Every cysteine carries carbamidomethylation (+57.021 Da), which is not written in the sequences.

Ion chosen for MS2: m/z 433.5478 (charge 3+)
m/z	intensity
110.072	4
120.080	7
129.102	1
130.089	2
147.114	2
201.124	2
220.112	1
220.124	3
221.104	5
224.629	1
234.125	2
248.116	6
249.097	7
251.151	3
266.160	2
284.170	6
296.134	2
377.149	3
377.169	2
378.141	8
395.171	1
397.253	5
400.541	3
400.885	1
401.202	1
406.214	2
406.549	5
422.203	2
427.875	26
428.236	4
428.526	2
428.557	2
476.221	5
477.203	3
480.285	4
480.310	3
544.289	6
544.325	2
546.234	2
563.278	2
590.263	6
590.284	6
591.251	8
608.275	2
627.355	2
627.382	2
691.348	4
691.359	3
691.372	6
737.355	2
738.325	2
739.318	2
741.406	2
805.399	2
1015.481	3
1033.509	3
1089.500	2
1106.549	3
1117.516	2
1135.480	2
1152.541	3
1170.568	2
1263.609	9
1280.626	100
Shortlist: {"QHEVNFM(ox)LHK": 0.99}
Mods: oxidation on M7; Formula: C57H87N17O16S; Calculated mass: 1297.6237 Da; Bond coverage: 9 of 9; Taxon: Penaeus vannamei; Neutral mass: 1297.622 Da
Peak identities:
m/z 110.072: imm(H)
m/z 120.080: imm(F)
m/z 129.102: y1-H2O+
m/z 147.114: y1+
m/z 248.116: b2-H2O+
m/z 249.097: b2-NH3+
m/z 266.160: y2-H2O+
m/z 284.170: y2+
m/z 296.134: b5-NH3++
m/z 378.141: b3-NH3+
m/z 395.171: b3+
m/z 397.253: y3+
m/z 427.875: precursor-NH3+++
m/z 476.221: b4-H2O+
m/z 477.203: b4-NH3+
m/z 544.289: y4+
m/z 590.263: b5-H2O+
m/z 591.251: b5-NH3+
m/z 608.275: b5+
m/z 627.355: y5-CH4SO+
m/z 691.359: y5+
m/z 738.325: b6-NH3+
m/z 741.406: y6-CH4SO+
m/z 805.399: y6+
m/z 1033.509: y8+
m/z 1135.480: b9-NH3+
m/z 1152.541: b9+
m/z 1170.568: y9+

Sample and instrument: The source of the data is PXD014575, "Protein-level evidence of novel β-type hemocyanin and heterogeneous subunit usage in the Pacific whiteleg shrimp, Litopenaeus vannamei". The sample under study is from Penaeus vannamei. Sample conditions: material: hemolymph. Digestion: trypsin. Acquisition was done on TripleTOF 5600.